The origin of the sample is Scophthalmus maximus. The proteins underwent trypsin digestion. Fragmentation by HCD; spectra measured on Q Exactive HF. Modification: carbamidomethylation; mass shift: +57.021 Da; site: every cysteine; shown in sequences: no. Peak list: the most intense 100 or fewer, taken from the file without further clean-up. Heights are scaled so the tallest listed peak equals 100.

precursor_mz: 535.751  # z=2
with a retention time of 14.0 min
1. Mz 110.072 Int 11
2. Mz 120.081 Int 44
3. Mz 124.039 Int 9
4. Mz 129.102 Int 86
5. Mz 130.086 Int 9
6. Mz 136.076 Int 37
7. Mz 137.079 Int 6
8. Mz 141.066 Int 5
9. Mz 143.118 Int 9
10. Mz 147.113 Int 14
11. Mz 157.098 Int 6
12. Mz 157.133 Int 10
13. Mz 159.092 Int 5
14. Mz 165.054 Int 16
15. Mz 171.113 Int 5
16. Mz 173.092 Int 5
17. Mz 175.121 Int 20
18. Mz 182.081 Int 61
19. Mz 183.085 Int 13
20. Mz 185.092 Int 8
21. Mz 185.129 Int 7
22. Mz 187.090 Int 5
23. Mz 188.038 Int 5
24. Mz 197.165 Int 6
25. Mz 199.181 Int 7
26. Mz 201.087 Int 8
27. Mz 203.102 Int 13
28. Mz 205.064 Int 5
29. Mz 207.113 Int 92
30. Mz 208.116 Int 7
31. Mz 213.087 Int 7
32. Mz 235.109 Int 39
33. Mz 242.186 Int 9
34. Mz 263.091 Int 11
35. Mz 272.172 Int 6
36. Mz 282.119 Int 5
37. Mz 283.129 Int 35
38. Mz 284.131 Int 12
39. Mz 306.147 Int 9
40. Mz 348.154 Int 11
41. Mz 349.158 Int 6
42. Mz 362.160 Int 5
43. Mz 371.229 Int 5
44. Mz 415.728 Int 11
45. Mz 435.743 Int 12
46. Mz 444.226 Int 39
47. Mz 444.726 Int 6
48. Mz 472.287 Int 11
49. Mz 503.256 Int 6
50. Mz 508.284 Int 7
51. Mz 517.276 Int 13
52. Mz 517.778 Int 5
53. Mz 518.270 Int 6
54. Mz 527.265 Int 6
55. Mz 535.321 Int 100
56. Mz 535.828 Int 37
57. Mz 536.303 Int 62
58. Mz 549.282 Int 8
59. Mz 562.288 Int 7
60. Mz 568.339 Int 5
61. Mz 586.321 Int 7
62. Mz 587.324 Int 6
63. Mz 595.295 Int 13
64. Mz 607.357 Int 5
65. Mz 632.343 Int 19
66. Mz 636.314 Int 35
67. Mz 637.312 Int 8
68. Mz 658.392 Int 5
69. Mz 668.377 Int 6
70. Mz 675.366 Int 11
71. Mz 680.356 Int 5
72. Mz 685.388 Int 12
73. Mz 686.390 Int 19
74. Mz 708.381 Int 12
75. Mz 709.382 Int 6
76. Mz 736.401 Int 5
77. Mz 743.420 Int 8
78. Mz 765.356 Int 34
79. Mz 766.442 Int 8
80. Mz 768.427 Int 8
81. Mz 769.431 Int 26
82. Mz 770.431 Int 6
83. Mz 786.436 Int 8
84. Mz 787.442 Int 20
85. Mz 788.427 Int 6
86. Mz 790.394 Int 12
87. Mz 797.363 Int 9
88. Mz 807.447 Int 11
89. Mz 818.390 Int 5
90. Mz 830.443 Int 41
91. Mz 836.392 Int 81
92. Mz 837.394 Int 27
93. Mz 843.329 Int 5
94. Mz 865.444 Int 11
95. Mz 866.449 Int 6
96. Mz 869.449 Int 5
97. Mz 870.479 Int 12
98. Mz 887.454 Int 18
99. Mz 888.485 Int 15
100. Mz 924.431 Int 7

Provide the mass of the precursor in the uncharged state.
1069.487 Da, found by subtracting 1.00728 from the m/z and multiplying the difference by 2.

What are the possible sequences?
{"SFAESTCIR": "99%"}

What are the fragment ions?
120.081,imm. F
175.121,y_1
207.113,a_2
208.116,a_2 isotope
235.109,b_2
306.147,b_3
348.154,int. FAE
349.158,int. FAE isotope
549.282,y_4
636.314,y_5
637.312,y_5 isotope
765.356,y_6
818.390,y_7-H2O
836.392,y_7
837.394,y_7 isotope
Likely also present: IAPDLTAQDK (2+), giving y_1 147.113, b_2 185.129, y_5 562.288, y_6 675.366, y_7 790.394, y_8 887.454